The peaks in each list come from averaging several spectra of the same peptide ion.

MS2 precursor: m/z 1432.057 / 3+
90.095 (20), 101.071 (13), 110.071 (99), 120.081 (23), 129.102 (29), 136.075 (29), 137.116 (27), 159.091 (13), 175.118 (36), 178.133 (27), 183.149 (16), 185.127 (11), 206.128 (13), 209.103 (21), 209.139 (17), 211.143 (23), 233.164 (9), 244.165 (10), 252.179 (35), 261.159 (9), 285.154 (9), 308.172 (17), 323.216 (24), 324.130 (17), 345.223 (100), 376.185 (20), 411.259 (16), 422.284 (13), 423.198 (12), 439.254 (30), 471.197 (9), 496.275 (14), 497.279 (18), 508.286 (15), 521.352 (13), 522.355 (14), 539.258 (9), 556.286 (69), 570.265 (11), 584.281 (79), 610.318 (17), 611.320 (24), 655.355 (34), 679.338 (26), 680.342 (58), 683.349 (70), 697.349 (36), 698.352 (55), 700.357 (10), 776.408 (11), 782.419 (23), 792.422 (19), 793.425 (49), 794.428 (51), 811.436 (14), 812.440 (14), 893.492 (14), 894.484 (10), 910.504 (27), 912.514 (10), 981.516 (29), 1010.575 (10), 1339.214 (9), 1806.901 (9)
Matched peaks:
y1	175.12
y3	345.22
y17²⁺	981.52
b2	261.16
b3	376.19
b5	584.28
b6	683.35
b7	782.42
a2	233.16
a5	556.29
a6	655.36
AHV internal	308.17
DAH internal	324.13
DAHV internal	423.20
FDAH internal	471.20
imm. Q	101.07
imm. H	110.07
imm. F	120.08
imm. Y	136.08
Candidate sequences: {"LFDAHVVYEAENETPLLYIDRHLVHEVTSPQAFDGLR": "possible, 60%"}

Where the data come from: The sample was prepared from Escherichia coli. Fragmentation type: HCD.